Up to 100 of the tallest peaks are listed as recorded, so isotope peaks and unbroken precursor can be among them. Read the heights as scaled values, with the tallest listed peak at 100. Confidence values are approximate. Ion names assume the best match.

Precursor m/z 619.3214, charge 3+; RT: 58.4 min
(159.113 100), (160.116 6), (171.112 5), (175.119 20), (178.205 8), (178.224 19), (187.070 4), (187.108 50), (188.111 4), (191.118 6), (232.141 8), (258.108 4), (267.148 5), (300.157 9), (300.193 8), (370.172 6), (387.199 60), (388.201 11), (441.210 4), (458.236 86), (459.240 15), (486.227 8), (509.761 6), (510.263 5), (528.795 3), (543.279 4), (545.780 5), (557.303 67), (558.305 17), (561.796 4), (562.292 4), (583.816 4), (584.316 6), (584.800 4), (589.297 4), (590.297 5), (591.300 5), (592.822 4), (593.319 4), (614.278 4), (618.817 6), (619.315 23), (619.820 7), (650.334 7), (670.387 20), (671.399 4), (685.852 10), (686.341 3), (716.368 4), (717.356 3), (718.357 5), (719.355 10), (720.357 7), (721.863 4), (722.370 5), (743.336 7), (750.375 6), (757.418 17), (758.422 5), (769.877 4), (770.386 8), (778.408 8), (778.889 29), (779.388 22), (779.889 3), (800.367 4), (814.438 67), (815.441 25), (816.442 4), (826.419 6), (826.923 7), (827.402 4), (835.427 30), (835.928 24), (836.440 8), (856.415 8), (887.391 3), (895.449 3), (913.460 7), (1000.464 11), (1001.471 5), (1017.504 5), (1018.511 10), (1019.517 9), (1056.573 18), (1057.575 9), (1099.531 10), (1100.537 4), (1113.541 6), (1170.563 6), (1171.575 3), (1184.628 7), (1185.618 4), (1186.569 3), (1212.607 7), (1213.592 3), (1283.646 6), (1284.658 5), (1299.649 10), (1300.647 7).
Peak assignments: a_2 159.113, y_4 458.236, y_8 814.438, y_3 387.199, b_2 187.108, y_15++ 835.427, y_14++ 778.889, y_8 iso1 815.441, y_15++ iso1 835.928, y_14++ iso1 779.388, y_1 175.119, y_6 670.387, y_9 1056.573, y_7 757.418, y_4 iso1 459.240, y_3 iso1 388.201, b_10 1099.531, b_12 1299.649, y_12++ 685.852, y_9 iso1 1057.575, int. LGE 300.157, b_3 300.193, int. DQK(gg) 486.227, y_10 1184.628, b_12++ 650.334, b_12 iso1 1300.647, y_15-NH3++ 826.923, y_10-NH3++ 584.316, a_2 iso1 160.116, y_15-H2O++ 826.419, y_13++ 750.375, y_3-NH3 370.172, int. LG 171.112, y_7 iso1 758.422, int. GEA 258.108, y_10++ 592.822, b_2 iso1 188.111, y_14-H2O++ 769.877, b_8 800.367, y_4-NH3 441.210, y_10-H2O++ 583.816, y_8 iso2 816.442, int. GE 187.070, b_10 iso1 1100.537, y_10++ iso1 593.319, y_14++ iso2 779.889, y_9++ 528.795, b_11 1186.569
Sequences that fit:
#1 SVLGEADQK(gg)GSLVAPDR [0.99]
Modified residues: a diglycine remnant of ubiquitin on K9
Molecular formula: C77H130N24O29
Intensity explained: 66%
Bonds covered: 13 of 16
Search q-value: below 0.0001
Source protein: Alanine--tRNA ligase, cytoplasmic (AARS1, P49588)
Location: 617-633
Observed mass: 1854.942 Da
Order not shown by the fragments: S1-V2, A6-D7, P15-D16

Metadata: Sample: Homo sapiens. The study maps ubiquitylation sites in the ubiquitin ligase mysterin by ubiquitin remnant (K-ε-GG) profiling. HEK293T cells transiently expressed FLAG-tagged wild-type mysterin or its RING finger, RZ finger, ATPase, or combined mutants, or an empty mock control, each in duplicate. Experimental condition: strain: HEK293T; material: cells; extract: K-ε-GG ubiquitin remnant peptide enrichment. Proteolysis: trypsin. MS2 spectra: HCD, acquired on Orbitrap Fusion Lumos.